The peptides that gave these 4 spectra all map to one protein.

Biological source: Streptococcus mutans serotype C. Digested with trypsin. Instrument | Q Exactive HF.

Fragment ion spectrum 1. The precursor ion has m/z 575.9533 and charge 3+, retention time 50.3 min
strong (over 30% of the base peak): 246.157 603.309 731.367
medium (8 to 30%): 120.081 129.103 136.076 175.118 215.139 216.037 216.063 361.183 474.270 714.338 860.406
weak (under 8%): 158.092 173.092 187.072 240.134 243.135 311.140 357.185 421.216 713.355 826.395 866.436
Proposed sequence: IEKYFNAEQELDAR, almost certain
Annotation: 246.157 y2, 731.367 y6, 603.309 y5, 474.270 y4, 120.081 Imm-F, 136.076 Imm-Y, 361.183 y3, 714.338 y6-NH3, 215.139 a2, 175.118 y1, 860.406 y7, 243.135 b2, 866.436 b7, 713.355 y6-H2O, 187.072 internal DA, 357.185 y6-H2O(2+), 311.140 internal YF, 158.092 y1-NH3

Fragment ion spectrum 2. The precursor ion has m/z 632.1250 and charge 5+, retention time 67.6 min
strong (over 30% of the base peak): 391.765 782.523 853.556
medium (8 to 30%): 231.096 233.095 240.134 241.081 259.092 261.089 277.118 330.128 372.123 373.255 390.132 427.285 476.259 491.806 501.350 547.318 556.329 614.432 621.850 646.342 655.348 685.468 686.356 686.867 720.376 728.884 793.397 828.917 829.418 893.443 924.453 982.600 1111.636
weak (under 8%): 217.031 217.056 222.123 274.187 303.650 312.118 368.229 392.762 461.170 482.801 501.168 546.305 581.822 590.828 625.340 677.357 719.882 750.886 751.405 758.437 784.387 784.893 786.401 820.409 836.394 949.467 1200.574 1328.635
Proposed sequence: EKKPAAHVFTAEFEAEEMEEAPAIKVVR, almost certain
Annotation: 782.523 y7, 391.765 y7(2+), 853.556 y8, 982.600 y9, 655.348 b12(2+), 259.092 internal EE, 728.884 b13(2+), 261.089 internal EM, 240.134 b2-H2O, 556.329 y10(2+), 547.318 y10-H2O(2+), 621.850 y11(2+), 330.128 internal EAE, 491.806 y9(2+), 501.350 y4, 1111.636 y10, 720.376 b13-NH3(2+), 685.468 y6, 793.397 b14(2+), 427.285 y8(2+), 924.453 y16(2+), 614.432 y5, 241.081 internal EE-H2O, 277.118 internal EF, 646.342 b12-H2O(2+), 233.095 internal EM-CO, 390.132 internal EEM, 373.255 y3, 829.418 b15(2+) iso1, 372.123 internal EEM-H2O, 893.443 b16(2+), 686.356 y12(2+), 476.259 internal PAAHV, 828.917 b15(2+), 231.096 internal EE-CO, 784.893 b14-NH3(2+), 312.118 internal EAE-H2O, 590.828 b11(2+), 750.886 y13(2+), 368.229 b3-H2O, 949.467 b17-NH3(2+), 677.357 y12-H2O(2+), 820.409 b15-NH3(2+), 719.882 b13-H2O(2+), 786.401 y14(2+), 546.305 b10-H2O(2+), 1328.635 b24(2+), 482.801 y9-H2O(2+), 784.387 b14-H2O(2+), 581.822 b11-H2O(2+), 461.170 internal AEEM, 274.187 y2

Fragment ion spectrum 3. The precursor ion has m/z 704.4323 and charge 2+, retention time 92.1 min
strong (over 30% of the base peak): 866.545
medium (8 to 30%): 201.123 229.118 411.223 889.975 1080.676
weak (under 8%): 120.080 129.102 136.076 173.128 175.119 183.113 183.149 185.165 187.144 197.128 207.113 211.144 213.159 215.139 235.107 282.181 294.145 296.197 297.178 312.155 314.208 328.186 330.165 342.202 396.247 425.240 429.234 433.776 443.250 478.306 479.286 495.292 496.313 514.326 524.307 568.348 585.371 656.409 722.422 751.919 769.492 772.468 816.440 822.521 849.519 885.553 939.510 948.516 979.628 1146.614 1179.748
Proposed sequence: VEVTIPLAPVTLR, almost certain
Annotation: 866.545 y8, 229.118 b2, 411.223 b4-H2O, 201.123 a2, 1080.676 y10, 312.155 internal EVT-H2O, 429.234 b4, 979.628 y9, 328.186 b3, 585.371 y5, 296.197 internal VTI-H2O, 175.119 y1, 656.409 y6, 443.250 internal EVTI, 1179.748 y11, 524.307 b5-H2O, 849.519 y8-NH3, 769.492 y7, 282.181 internal PLA, 330.165 internal EVT, 568.348 y5-NH3, 215.139 internal TI, 211.144 internal IP, 433.776 y8(2+), 314.208 internal VTI, 187.144 internal TI-CO, 197.128 internal PV, 183.149 internal IP-CO

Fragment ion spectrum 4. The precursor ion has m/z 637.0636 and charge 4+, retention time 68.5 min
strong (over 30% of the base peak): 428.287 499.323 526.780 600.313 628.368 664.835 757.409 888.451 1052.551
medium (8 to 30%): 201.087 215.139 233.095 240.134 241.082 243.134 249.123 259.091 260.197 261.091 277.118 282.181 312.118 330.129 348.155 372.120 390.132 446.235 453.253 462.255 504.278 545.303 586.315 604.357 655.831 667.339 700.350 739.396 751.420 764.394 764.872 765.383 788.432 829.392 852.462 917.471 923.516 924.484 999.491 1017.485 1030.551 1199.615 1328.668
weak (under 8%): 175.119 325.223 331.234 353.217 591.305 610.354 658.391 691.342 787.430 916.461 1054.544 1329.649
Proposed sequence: KPAAHVFTAEFEAEEMEEAPAIK, almost certain
Annotation: 428.287 y4, 757.409 y7, 1052.551 b10, 628.368 y6, 526.780 b10(2+), 499.323 y5, 888.451 y8, 664.835 b12(2+), 600.313 b11(2+), 201.087 internal AE, 700.350 b13(2+), 241.082 internal EE-H2O, 259.091 internal EE, 260.197 y2, 277.118 internal EF, 1017.485 y9, 923.516 b9, 330.129 internal EAE, 604.357 b6, 1199.615 b11, 282.181 internal PAI, 348.155 internal AEF, 261.091 internal EM, 739.396 y7-H2O, 453.253 b9-H2O(2+), 764.872 b14(2+), 462.255 b9(2+), 852.462 b8, 999.491 y9-H2O, 751.420 b7, 1328.668 b12, 240.134 internal PAA, 312.118 internal EAE-H2O, 233.095 internal EM-CO, 390.132 internal EEM, 249.123 internal FT, 372.120 internal EEM-H2O, 829.392 b15(2+), 655.831 b12-H2O(2+), 610.354 y6-H2O, 691.342 b13-H2O(2+), 353.217 internal APAI, 591.305 b11-H2O(2+), 331.234 y3

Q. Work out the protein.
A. Ribosome hibernation promoting factor (raiA, A0AAX1K1E3).

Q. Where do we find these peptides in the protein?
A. IEKYFNAEQELDAR (28-41), VEVTIPLAPVTLR (54-66), EKKPAAHVFTAEFEAEEMEEAPAIKVVR (102-129), KPAAHVFTAEFEAEEMEEAPAIK (104-126).

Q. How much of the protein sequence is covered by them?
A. Covered residues: 55/182 (30%).